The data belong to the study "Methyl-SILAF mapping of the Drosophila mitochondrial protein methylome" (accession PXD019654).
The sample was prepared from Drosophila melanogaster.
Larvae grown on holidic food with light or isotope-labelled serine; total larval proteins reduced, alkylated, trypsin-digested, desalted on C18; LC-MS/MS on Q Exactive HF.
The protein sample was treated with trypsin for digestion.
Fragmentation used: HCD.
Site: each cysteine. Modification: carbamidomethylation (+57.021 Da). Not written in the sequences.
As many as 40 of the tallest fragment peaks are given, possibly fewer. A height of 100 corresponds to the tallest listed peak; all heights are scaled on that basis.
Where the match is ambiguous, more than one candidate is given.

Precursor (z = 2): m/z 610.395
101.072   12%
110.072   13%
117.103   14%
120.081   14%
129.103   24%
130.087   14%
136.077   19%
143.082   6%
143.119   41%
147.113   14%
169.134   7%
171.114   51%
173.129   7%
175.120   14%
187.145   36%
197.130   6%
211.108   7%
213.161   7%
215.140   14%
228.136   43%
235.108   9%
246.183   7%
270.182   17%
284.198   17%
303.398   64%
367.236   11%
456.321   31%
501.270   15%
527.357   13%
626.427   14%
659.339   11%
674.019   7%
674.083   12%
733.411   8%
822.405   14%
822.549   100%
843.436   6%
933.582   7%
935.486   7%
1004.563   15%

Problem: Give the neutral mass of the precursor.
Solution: In daltons, 1218.775, from (m/z − 1.00728) × 2.

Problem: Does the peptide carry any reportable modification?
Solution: No modifications to list.

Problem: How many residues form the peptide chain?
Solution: Peptide length = 12 residues.

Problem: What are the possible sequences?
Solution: AVVQPVVAPIVK
Reliability: near certain

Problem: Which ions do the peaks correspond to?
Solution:
mz,ion
101.072,imm Q
129.103,y1-H2O
130.087,y1-NH3
143.119,a2
147.113,y1
169.134,int PV-CO
171.114,b2
197.130,int PV
213.161,int IV
228.136,int VQ
246.183,y2
270.182,b3
367.236,int PVVA
456.321,y4
527.357,y5
626.427,y6
822.549,y8
933.582,y9-NH3
Likely interfering peptide: GILLYGTPEQK/2 at m/z 609.84, with b3 284.198, y4 501.270, y6 659.339, y7 822.405, y8 935.486